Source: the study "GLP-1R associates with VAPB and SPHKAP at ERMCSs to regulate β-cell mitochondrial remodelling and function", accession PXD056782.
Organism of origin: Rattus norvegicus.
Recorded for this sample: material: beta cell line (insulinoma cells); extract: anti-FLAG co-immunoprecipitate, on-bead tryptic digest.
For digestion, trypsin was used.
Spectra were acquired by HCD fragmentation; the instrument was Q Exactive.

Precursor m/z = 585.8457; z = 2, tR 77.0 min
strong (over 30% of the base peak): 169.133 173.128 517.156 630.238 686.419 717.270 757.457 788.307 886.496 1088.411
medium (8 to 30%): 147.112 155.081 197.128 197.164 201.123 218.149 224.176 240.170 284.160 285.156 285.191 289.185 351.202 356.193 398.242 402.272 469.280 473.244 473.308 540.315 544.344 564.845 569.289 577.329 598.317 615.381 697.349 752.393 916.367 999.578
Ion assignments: y(9) 757.457 | y(10) 886.496 | y(8) 686.419 | p-NH3^2 577.329 | y(7) 615.381 | y(11) 999.578 | y(2)-NH3 201.123 | y(3) 289.185 | y(6) 544.344 | y(2) 218.149 | b(8)-NH3 752.393 | y(1) 147.112 | y(4) 402.272 | b(2) 285.191 | y(5) 473.308 | int AAAA 285.156
Hits:
1. [+43.0058]-KLEAAAAALAAK	likely
2. K[+43.0058]LEAAAAALAAK	unlikely
Positional isomers that this scan does not fully resolve.
Neutral mass: 1169.677 Da